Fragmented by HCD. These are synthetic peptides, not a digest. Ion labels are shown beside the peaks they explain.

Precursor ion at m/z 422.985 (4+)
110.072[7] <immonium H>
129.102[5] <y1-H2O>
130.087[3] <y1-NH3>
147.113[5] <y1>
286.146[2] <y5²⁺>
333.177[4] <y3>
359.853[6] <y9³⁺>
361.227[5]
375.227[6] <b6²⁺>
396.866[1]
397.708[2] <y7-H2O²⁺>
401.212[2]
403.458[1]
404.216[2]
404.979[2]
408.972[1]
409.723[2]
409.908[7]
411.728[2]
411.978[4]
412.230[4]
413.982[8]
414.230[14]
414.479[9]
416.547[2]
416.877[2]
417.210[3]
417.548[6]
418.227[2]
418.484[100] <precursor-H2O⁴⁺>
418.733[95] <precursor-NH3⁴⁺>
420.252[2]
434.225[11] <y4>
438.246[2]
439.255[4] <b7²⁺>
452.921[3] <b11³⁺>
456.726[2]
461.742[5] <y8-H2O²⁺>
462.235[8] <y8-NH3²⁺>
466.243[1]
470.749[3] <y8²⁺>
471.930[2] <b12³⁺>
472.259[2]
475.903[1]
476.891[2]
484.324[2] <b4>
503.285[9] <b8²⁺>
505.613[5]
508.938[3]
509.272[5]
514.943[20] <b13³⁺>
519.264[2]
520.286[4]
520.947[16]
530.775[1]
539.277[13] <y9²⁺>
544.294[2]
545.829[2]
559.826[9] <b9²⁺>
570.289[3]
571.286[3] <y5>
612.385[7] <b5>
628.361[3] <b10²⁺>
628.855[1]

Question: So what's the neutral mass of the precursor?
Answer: 1687.911 Da. Working: subtract the proton mass 1.00728 from the m/z, then multiply by 4.

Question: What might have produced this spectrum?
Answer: LRLTQHQQIHTGEK, confident, 99%

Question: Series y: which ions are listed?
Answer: y1, y3, y4, y5, y8 and y9.